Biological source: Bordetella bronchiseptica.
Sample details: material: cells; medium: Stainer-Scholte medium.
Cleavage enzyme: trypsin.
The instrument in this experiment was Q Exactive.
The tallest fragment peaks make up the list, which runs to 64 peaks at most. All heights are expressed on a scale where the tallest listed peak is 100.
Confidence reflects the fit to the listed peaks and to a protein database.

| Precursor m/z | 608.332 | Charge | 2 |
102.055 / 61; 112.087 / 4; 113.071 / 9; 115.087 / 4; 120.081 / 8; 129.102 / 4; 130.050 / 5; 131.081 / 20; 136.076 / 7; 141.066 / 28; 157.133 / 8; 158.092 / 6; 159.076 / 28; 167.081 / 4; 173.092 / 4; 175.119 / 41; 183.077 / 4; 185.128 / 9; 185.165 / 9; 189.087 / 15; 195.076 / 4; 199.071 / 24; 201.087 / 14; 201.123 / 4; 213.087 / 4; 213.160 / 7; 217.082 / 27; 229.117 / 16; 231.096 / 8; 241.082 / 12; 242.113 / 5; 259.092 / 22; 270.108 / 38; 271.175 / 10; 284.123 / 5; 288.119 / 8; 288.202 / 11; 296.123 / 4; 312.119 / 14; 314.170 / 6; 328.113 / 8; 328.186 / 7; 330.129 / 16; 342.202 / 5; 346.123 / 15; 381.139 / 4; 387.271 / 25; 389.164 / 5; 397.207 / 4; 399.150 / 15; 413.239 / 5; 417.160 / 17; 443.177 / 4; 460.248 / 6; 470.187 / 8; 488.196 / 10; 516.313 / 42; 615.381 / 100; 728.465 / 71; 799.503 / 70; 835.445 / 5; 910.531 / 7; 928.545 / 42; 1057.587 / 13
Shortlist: {"ASEEAIVEVLR": 0.99}
Elemental formula: C52H90N14O19; Bonds covered: 9 of 10; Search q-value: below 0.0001; Protein's organism: Bordetella bronchiseptica
Interpreted peaks:
102.055 / 61 = imm(E); 112.087 / 4 = imm(R-NH3); 113.071 / 9 = n/a; 115.087 / 4 = n/a; 120.081 / 8 = n/a; 129.102 / 4 = n/a; 130.050 / 5 = n/a; 131.081 / 20 = a2; 136.076 / 7 = n/a; 141.066 / 28 = b2-H2O; 157.133 / 8 = internal AI-CO; 158.092 / 6 = y1-NH3; 159.076 / 28 = b2; 167.081 / 4 = n/a; 173.092 / 4 = internal EA-CO; 175.119 / 41 = y1; 183.077 / 4 = internal EA-H2O; 185.128 / 9 = internal AI; 185.165 / 9 = internal IV-CO; 189.087 / 15 = internal SE-CO; 195.076 / 4 = n/a; 199.071 / 24 = internal SE-H2O; 201.087 / 14 = internal EA; 201.123 / 4 = internal VE-CO; 213.087 / 4 = n/a; 213.160 / 7 = internal IV; 217.082 / 27 = internal SE; 229.117 / 16 = internal VE; 231.096 / 8 = internal EE-CO; 241.082 / 12 = internal EE-H2O; 242.113 / 5 = n/a; 259.092 / 22 = internal EE; 270.108 / 38 = b3-H2O; 271.175 / 10 = y2-NH3; 284.123 / 5 = n/a; 288.119 / 8 = b3; 288.202 / 11 = y2; 296.123 / 4 = n/a; 312.119 / 14 = internal EEA-H2O; 314.170 / 6 = internal EAI; 328.113 / 8 = internal SEE-H2O; 328.186 / 7 = internal VEV; 330.129 / 16 = internal EEA; 342.202 / 5 = internal IVE; 346.123 / 15 = internal SEE; 381.139 / 4 = n/a; 387.271 / 25 = y3; 389.164 / 5 = a4; 397.207 / 4 = n/a; 399.150 / 15 = b4-H2O; 413.239 / 5 = internal EAIV; 417.160 / 17 = b4; 443.177 / 4 = n/a; 460.248 / 6 = n/a; 470.187 / 8 = b5-H2O; 488.196 / 10 = b5; 516.313 / 42 = y4; 615.381 / 100 = y5; 728.465 / 71 = y6; 799.503 / 70 = y7; 835.445 / 5 = n/a; 910.531 / 7 = y8-H2O; 928.545 / 42 = y8; 1057.587 / 13 = y9